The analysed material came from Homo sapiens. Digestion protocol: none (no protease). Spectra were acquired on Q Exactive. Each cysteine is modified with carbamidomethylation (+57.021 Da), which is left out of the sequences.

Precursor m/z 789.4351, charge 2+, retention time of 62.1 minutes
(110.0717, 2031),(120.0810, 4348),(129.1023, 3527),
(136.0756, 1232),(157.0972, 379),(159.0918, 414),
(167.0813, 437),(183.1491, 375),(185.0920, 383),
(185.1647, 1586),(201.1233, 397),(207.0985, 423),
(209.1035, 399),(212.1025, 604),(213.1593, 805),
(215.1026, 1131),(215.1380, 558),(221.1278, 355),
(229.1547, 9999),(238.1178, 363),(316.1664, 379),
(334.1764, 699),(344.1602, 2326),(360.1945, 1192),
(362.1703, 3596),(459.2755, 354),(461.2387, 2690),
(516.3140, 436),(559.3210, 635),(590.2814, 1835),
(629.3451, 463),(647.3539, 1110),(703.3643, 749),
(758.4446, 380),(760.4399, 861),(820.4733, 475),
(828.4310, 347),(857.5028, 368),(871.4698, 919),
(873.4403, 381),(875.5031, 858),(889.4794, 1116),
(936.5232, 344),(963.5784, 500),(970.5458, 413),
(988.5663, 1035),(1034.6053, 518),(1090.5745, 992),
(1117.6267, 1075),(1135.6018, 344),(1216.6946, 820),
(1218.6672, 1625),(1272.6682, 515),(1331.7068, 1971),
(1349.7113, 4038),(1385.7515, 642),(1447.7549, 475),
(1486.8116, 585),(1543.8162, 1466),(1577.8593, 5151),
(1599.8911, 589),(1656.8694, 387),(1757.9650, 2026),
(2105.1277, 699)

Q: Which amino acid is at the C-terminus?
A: L/I = leucine or isoleucine.

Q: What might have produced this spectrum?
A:
1. [Acetyl]-ATFVELSTKAKMPI [very high]

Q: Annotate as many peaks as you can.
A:
y2 229.1547
y3 360.1945
y5 559.3210
y8 875.5031
y10 1117.6267
y11 1216.6946
b2 215.1026
b3 362.1703
b4 461.2387
b5 590.2814
b6 703.3643
b10 1090.5745
b11 1218.6672
b12 1349.7113
b3-H2O 344.1602
b8-H2O 873.4403
b12-H2O 1331.7068
a3 334.1764
precursor 1577.8593
int(LS) 201.1233
int(KAKM) 459.2755
immonium F 120.0810

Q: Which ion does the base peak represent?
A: Ion: y2. m/z: 229.1547. Corresponds to the last 2 residues (PI), charge 1+.

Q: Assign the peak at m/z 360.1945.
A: For m/z 360.1945, the assignment is y3: the last 3 residues (MPI), charge 1+.

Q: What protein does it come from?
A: Aldo-keto reductase family 1 member B10 (AKR1B10, O60218), residues 2 to 15 (other genes whose proteins hold it: 1).